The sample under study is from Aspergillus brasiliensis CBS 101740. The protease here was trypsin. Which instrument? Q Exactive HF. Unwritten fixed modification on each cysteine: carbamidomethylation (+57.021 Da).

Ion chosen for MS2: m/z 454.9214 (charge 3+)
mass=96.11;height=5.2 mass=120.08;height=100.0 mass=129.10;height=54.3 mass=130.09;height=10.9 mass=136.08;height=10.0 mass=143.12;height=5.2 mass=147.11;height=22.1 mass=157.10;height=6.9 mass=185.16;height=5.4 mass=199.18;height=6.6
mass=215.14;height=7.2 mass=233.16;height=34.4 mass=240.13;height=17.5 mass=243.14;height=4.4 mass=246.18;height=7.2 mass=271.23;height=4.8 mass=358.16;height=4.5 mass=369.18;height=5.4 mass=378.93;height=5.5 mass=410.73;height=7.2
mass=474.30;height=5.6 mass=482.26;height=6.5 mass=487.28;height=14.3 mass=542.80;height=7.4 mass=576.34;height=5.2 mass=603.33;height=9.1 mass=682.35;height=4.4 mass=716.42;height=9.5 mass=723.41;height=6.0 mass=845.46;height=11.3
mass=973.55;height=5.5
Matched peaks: 120.08 (Imm-F); 129.10 (y1-H2O+); 130.09 (y1-NH3+); 147.11 (y1+); 215.14 (internal IE-CO); 233.16 (a2+); 243.14 (internal IE); 246.18 (y2+); 358.16 (internal EEV); 474.30 (y4+); 487.28 (y8++); 542.80 (y9-H2O++); 603.33 (y5+); 716.42 (y6+); 845.46 (y7+); 973.55 (y8+)
Best hit: FIEKEIEEVVK
How sure: 0.99
PTMs: none
Chemical formula: C63H103N13O20
Error: -1.4 ppm
Matched intensity: 75%
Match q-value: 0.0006
Taxon: Aspergillus brasiliensis
Order not fixed by the main ion series: F1-E3, E8-V9